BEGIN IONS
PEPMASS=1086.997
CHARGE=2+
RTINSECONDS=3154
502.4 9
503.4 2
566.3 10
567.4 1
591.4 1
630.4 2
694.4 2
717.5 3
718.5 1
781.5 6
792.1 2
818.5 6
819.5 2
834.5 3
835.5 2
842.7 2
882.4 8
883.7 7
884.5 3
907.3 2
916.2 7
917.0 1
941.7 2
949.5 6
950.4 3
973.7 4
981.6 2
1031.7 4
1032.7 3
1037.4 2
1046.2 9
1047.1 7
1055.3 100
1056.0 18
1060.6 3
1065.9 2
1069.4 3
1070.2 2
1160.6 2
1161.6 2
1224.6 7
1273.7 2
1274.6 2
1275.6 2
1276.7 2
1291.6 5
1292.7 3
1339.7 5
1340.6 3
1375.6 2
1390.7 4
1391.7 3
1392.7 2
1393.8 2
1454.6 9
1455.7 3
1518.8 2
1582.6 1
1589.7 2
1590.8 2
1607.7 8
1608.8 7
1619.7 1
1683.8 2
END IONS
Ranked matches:
* GGLDFTKDDENVTSQPFM[+15.9949]R (0.99)
Theoretical neutral mass: 2171.9793 Da
Backbone bonds with an ion: 9 of 18
Neutral mass: 2171.979 Da
Assignments:
566.3 y4
567.4 y4 13C
694.4 y5
781.5 y6
834.5 b8
882.4 y7
949.5 b9
950.4 b9 13C
973.7 y16++
981.6 y8
1060.6 b10-H2O
1224.6 y10
1291.6 b12
1292.7 b12 13C
1339.7 y11
1340.6 y11 13C
1454.6 y12
1455.7 y12 13C
1589.7 b15-H2O
1607.7 b15
1608.8 b15 13C

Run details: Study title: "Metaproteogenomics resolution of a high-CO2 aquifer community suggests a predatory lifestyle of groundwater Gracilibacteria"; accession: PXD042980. Recorded for this sample: organism: groundwater microbial community; material: filtered groundwater biomass; setting: high-CO2 cold-water geyser groundwater; extract: SDS protein extract, in-gel tryptic digest. enzyme=trypsin. Instrument and fragmentation method: LTQ Orbitrap Elite, CID. MS2 resolution: low (0.5 m/z tolerance).